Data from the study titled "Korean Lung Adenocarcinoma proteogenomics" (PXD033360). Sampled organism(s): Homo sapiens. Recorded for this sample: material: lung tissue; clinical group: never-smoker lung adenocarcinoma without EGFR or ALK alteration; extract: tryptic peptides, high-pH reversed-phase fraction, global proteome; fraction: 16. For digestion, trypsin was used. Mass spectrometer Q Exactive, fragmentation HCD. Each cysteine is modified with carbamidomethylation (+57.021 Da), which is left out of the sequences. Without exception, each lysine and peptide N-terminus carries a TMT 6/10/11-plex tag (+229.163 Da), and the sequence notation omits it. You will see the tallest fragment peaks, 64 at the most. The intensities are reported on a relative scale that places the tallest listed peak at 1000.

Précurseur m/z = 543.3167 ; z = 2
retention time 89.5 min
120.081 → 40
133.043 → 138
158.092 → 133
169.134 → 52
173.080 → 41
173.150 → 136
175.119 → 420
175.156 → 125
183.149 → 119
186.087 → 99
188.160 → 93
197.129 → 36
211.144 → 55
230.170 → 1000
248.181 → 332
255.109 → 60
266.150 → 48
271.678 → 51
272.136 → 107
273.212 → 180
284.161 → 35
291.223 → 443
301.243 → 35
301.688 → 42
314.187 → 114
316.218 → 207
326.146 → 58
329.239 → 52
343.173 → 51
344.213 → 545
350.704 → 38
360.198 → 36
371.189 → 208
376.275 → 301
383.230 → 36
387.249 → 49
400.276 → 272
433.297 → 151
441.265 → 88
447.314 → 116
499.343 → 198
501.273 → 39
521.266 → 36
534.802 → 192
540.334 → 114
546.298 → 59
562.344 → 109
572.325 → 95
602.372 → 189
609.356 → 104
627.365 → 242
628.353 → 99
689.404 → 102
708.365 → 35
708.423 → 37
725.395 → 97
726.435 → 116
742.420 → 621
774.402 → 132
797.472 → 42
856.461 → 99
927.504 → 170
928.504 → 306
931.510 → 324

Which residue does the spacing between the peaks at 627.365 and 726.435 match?
Difference 99.070, in line with valine (V) (residue mass 99.068).

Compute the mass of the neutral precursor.
1084.619 Da = 2 × (m/z − 1.00728).

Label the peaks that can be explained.
* 158.09 = y1-NH3
* 175.12 = y1
* 230.17 = tag ion
* 266.15 = int(PVS-H2O)
* 272.14 = y2-NH3
* 284.16 = int(PVS)
* 316.22 = a1
* 343.17 = y3-NH3
* 344.21 = b1
* 360.20 = y3
* 383.23 = int(PVSV)
* 441.27 = b2
* 534.80 = prec-NH3(2+)
* 540.33 = b3
* 546.30 = y5
* 609.36 = b4-H2O
* 627.37 = b4
* 708.42 = b5-H2O
* 725.40 = y7-NH3
* 726.44 = b5
* 742.42 = y7
* 797.47 = b6

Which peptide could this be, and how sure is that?
NPVSVANR - 0.99

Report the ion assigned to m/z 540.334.
Peak m/z 540.334 -> b3: the first 3 residues (NPV), charge 1+.

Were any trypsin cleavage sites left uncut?
None.

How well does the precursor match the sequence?
The m/z should be 543.3169 in theory, so the error is -0.3 ppm.

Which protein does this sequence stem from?
Threonine aspartase 1 (TASP1, Q9H6P5), residues 138 to 145.